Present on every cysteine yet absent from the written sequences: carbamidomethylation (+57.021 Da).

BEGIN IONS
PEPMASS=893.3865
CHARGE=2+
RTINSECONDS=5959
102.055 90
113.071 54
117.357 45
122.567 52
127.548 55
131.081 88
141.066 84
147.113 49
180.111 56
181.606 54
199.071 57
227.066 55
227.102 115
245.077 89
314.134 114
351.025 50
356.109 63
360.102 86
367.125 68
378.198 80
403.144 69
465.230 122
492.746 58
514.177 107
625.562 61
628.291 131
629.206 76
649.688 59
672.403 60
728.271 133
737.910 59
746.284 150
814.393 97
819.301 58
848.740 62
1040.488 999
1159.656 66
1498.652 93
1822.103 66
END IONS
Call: GTEDEDVPESVYSSSGK
Certainty: 99%
Other possibilities: none close
Formula: C73H112N18O34
Monoisotopic mass: 1784.7588 Da
Mass error: -0.2 ppm
Explained intensity: 72%
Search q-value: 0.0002
Species: Brugia malayi
Observed mass: 1784.758 Da
Identified fragments:
147.113: y1+
378.198: y4+
465.230: y5+
628.291: y6+
814.393: y8+
1040.488: y10+
1498.652: y14+
403.144: b4+
746.284: b7+
141.066: b2-H2O+
514.177: b5-H2O+
629.206: b6-H2O+
728.271: b7-H2O+
131.081: a2+
227.066: internal ED-H2O
227.102: internal PE
245.077: internal ED
314.134: internal PES
360.102: internal DED
102.055: E immonium

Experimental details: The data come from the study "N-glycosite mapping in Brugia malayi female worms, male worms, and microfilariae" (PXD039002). Derived from Brugia malayi. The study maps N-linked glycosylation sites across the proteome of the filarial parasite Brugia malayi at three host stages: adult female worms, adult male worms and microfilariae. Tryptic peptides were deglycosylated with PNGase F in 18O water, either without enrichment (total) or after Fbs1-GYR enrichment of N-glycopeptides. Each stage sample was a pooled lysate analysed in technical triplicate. Conditions of this sample: material: whole worms; time: adult male; treatment: PNGase F deglycosylation in 18O water; extract: total tryptic peptides (no enrichment). Protease used: trypsin. Instrument for these spectra: Q Exactive.